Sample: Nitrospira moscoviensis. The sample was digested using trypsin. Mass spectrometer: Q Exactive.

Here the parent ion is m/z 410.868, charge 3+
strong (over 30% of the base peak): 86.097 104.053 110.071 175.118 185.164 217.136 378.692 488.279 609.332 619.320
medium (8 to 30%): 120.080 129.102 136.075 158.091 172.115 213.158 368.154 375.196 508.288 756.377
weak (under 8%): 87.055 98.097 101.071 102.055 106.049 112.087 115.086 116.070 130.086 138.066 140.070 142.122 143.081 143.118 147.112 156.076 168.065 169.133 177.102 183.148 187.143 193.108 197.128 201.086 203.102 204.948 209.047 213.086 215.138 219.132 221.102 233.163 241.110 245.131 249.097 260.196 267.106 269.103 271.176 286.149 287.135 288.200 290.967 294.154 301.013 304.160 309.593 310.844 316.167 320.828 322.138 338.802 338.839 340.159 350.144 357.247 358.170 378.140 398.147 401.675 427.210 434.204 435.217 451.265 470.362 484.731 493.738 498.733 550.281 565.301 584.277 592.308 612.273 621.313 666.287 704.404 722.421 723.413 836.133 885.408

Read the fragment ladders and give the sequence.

Since the precursor at m/z 410.868 has charge 3+, its neutral mass is 1229.582 Da.

y ions: C-terminus first, starting mass water plus a proton (19.018):
y1 175.118: +156.100 = R
y2 304.160: +129.042 = E
y3 375.196: +71.036 = A
y4 488.279: +113.083 = L/I
y5 619.320: +131.041 = M
y6 756.377: +137.057 = H
MH+ minus the last y ion: 474.21 = a stretch of undetermined residues

Series: b; read from: N-terminus; start: a proton (1.007):
b2 245.131: +244.124 = a gap that could be F + P, or L/I + M
b? 612.273: +367.142 = a stretch of undetermined residues

From b 245.131, y 756.377 and the neutral mass: 230.09 = a gap that could be E + T

Partial sequence: {244.124}{230.09}HMLAER. I and L are not distinguished.

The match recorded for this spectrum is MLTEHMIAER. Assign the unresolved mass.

244.124 Da is ML, whose residues add up to 244.125.
230.09 Da is TE, whose residues add up to 230.090.
Calculated mass 1229.590 Da; observed 1229.582 Da.

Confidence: 0.99
Peak assignments: 175.12 (y1), 304.16 (y2), 375.20 (y3), 488.28 (y4), 619.32 (y5), 756.38 (y6), 378.69 (y6²⁺), 493.74 (y8²⁺), 550.28 (y9²⁺), 245.13 (b2), 612.27 (b5), 158.09 (y1-NH3), 286.15 (y2-H2O), 287.14 (y2-NH3), 358.17 (y3-NH3), 434.20 (y7-H2O²⁺), 484.73 (y8-H2O²⁺), 217.14 (a2), 187.14 (internal LT-CO), 197.13 (internal LT-H2O), 201.09 (internal AE), 215.14 (internal LT), 241.11 (internal HM-CO), 249.10 (internal EH-H2O), 267.11 (internal EH), 269.10 (internal HM), 316.17 (internal MIA), 350.14 (internal TEH-H2O), 368.15 (internal TEH), 398.15 (internal EHM), 86.10 (L/I immonium), 102.06 (E immonium), 104.05 (M immonium), 110.07 (H immonium), 112.09 (R-NH3 immonium)